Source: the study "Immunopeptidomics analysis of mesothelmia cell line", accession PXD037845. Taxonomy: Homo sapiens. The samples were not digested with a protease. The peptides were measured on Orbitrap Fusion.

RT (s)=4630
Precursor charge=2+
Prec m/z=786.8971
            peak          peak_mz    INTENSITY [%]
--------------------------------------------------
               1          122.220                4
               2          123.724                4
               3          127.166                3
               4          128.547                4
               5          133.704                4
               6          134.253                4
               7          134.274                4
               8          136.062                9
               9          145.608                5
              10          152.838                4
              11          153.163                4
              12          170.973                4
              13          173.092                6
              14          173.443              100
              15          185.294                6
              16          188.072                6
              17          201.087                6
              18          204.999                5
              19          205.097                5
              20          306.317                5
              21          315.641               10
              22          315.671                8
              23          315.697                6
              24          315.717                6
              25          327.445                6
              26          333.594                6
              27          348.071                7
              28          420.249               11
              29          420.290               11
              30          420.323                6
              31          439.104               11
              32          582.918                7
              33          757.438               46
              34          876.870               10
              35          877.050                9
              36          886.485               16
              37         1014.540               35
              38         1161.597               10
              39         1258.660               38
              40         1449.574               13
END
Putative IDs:
1. AENPFQEPRTVVW - near certain
Chemical formula: C72H105N19O21; Precursor mass error: +4.1 ppm; Share of listed intensity explained: 35%; From protein: AP-5 complex subunit sigma-1 (AP5S1, Q9NUS5); Neutral mass: 1571.780 Da; Residues the ladder does not order: A1-E2, P8-V12
Annotation: [(205.097, "y1"), (757.438, "y6"), (886.485, "y7"), (1014.540, "y8"), (1161.597, "y9"), (1258.660, "y10"), (201.087, "b2"), (173.092, "a2")]